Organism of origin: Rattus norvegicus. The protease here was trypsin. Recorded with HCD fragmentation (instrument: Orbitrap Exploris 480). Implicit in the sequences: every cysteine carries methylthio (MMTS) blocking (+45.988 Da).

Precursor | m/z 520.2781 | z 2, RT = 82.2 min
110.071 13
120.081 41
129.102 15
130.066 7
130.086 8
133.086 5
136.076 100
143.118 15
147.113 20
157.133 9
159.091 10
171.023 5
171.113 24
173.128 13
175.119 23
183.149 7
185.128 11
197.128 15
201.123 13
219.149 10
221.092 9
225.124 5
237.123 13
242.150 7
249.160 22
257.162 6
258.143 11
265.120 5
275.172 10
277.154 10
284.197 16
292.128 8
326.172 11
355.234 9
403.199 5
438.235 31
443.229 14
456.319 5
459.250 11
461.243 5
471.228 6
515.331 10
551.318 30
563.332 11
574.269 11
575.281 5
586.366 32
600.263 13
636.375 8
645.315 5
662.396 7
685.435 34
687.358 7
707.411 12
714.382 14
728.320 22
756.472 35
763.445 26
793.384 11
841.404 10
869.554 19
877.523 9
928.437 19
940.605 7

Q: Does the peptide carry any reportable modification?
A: Yes, record cyclisation to pyroglutamate on the N-terminus.

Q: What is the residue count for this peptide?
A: 8 residues.

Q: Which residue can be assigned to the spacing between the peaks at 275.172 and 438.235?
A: The spacing comes out at 163.063. That corresponds to tyrosine (Y), residue mass 163.063.

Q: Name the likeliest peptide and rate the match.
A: (-17.03)-QLTYIYQK
Certainty: 0.99
Alternative assignments: none close

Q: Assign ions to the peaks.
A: y1-H2O = 129.102, y1-NH3 = 130.086, imm Y = 136.076, y1 = 147.113, a2 = 197.128, b2 = 225.124, y2-H2O = 257.162, y2-NH3 = 258.143, y2 = 275.172, b3 = 326.172, y3 = 438.235, b4-H2O = 471.228, y4 = 551.318, y5 = 714.382

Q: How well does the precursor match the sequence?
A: Theoretical m/z 520.2766; mass error +2.9 ppm.

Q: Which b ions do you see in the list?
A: b2 and b3.

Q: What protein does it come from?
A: Peroxisomal carnitine O-octanoyltransferase (Crot, P11466), residues 220 to 227.